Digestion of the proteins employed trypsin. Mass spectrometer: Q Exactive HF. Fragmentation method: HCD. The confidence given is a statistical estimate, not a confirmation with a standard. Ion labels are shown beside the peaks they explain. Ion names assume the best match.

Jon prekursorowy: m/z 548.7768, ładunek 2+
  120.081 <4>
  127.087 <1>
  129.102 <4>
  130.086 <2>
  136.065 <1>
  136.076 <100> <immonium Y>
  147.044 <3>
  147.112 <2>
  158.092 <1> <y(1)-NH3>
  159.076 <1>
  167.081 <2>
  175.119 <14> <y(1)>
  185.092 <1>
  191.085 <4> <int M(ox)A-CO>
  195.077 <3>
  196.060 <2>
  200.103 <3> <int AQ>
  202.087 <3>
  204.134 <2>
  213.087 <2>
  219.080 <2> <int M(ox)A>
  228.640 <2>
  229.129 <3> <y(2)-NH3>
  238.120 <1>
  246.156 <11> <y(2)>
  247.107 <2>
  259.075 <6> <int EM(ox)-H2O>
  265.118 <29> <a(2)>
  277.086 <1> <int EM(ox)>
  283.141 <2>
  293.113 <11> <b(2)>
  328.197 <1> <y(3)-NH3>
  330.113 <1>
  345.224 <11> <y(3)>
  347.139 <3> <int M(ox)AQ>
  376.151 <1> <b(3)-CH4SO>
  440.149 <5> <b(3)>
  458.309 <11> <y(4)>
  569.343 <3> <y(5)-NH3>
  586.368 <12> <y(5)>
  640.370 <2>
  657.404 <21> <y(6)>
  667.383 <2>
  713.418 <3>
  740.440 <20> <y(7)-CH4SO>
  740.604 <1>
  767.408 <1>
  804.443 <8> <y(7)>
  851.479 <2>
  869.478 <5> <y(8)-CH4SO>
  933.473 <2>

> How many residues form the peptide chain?
The peptide is 9 residues long.

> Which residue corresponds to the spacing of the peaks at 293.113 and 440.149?
The distance between the peaks is 147.036, which fits the residue mass of methionine (M) with oxidation, 147.035.

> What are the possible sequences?
YEM(ox)AQIVAR, 0.99

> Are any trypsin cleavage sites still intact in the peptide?
No missed sites.

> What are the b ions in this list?
b2 and b3.

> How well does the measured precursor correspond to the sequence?
theoretical_mz=548.7764; error=+0.7 ppm.

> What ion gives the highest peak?
m/z 136.076 is immonium Y: the immonium ion of tyrosine.